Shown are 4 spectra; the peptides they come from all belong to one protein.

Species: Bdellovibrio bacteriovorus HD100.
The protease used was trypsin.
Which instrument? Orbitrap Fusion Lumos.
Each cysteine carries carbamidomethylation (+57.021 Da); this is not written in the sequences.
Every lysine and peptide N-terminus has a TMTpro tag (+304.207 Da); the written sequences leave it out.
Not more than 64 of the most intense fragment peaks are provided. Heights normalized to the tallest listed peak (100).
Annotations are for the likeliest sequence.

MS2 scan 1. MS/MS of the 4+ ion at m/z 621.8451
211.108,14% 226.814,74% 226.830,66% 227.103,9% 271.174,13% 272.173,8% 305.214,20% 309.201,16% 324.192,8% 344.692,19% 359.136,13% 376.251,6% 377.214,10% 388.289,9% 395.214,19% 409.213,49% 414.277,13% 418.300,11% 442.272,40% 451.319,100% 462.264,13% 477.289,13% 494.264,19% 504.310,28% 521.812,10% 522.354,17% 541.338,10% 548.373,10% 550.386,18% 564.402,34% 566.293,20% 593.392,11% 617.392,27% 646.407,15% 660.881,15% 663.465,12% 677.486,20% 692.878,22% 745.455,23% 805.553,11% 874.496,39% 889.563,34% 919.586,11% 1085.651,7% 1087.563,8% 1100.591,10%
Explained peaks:
y1 +K	451.32
y2 +V	550.39
y3 +L	663.47
y5 +PE	889.56
y9++	692.88
b1 +H	442.27
b2 +V	541.34
b2++	271.17
b3++ +M(ox)	344.69
b4++ +E	409.21
b6++ +LG	494.26
y9-CH4SO++	660.88
a1	414.28
PNM(ox) internal	359.14
tag ion	305.21
Assignment: HVM(ox)ELGIPNM(ox)HPELVK - 99%

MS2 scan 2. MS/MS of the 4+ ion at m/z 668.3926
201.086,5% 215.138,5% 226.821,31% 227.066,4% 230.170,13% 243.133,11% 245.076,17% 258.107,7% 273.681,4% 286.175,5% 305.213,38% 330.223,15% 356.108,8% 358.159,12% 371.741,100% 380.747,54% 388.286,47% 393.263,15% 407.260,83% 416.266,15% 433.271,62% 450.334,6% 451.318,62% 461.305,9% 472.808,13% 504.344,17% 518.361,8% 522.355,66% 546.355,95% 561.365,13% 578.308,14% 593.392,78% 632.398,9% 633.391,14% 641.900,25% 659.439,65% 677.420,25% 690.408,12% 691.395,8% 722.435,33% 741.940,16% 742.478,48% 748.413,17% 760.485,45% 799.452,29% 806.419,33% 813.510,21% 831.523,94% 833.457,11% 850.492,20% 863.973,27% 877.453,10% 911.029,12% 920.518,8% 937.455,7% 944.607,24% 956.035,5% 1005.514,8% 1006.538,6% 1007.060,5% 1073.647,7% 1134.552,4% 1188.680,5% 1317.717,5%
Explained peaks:
y1 +K	451.32
y2 +A	522.36
y3 +A	593.39
y4 +E	722.44
y5 +Q	850.49
y6++ +K	641.90
y7++ +A	677.42
y8++ +E	741.94
y9++ +D	799.45
y10++ +E	863.97
y11++ +L	920.52
y12++ +A	956.04
b1 +Q	433.27
b2 +L	546.36
b3 +L	659.44
b4 +T	760.49
b5 +A	831.52
b6 +L	944.61
b7 +E	1073.65
b8 +D	1188.68
b9 +E	1317.72
b11++ +AK	911.03
y2-H2O	504.34
y6-NH3++	633.39
b4-H2O	742.48
b5-H2O	813.51
a2	518.36
EA internal	201.09
LT internal	215.14
ED-H2O internal	227.07
LE internal	243.13
ED internal	245.08
QE internal	258.11
LTA internal	286.18
LED internal	358.16
KQ internal	561.37
KQE internal	690.41
DEAK internal	748.41
tag ion	305.21
Assignment: QLLTALEDEAKQEAAK - 99%

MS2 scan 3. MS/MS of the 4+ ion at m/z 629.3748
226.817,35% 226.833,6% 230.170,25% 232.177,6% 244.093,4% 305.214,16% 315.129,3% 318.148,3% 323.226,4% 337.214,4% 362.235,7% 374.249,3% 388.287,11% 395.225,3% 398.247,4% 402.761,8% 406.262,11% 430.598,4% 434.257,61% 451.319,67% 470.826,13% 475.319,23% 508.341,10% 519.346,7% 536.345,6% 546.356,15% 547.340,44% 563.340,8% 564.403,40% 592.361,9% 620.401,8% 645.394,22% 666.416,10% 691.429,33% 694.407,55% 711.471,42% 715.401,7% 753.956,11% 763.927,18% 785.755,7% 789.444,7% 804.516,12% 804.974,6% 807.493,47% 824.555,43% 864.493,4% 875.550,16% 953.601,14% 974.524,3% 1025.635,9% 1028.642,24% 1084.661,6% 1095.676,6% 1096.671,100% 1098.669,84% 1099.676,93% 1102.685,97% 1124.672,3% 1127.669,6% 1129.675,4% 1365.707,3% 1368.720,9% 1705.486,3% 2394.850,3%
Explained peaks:
y1 +K	451.32
y2 +G	508.34
y3++ +K	470.83
y4++ +M	536.35
y7++ +NDE	715.40
y8++ +P	763.93
b1 +T	406.26
b3 +VS	592.36
b4 +V	691.43
b5 +L	804.52
b6 +A	875.55
tag ion	305.21
Assignment: TVSVLALPNDEMKGK - 99%

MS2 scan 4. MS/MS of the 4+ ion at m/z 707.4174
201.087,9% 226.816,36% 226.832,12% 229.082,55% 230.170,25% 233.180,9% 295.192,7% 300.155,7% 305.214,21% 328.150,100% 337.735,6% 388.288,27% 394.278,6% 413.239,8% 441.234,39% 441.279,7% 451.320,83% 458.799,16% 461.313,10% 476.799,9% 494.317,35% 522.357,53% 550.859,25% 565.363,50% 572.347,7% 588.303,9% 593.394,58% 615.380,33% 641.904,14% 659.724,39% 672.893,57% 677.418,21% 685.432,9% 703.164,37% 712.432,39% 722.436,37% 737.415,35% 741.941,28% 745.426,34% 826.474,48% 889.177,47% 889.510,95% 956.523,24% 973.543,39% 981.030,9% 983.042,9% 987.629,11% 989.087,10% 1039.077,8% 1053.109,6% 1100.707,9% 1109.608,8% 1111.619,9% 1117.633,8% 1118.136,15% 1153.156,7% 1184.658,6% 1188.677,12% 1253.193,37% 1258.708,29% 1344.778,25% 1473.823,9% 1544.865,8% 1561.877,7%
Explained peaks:
y1 +K	451.32
y2 +A	522.36
y3 +A	593.39
y4 +E	722.44
y6++ +KQ	641.90
y7++ +A	677.42
y8++ +E	741.94
b1 +R	461.31
b2++ +Q	295.19
b5++ +LLT	458.80
b6 +A	987.63
b6++	494.32
b7 +L	1100.71
b7++	550.86
b8++ +E	615.38
b9 +D	1344.78
b9++	672.89
b10 +E	1473.82
b10++	737.42
b11 +A	1544.87
b12++ +K	989.09
b12+++	659.72
b13++ +Q	1053.11
b14++ +E	1117.63
b14+++	745.43
b15++ +A	1153.16
b16++ +A	1188.68
b2-NH3	572.35
b3-NH3	685.43
prec-NH3++++	703.16
EA internal	201.09
tag ion	305.21
b14++ M+1	1118.14
Assignment: RQLLTALEDEAKQEAAK - 99%

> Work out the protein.
Ribonuclease Y 1 (rny1, Q6MNQ3).

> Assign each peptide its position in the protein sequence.
RQLLTALEDEAKQEAAK (158-174), QLLTALEDEAKQEAAK (159-174), TVSVLALPNDEMKGK (211-225), HVMELGIPNMHPELVK (307-322).

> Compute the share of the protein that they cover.
Coverage by residue: 48 of 521 (9%).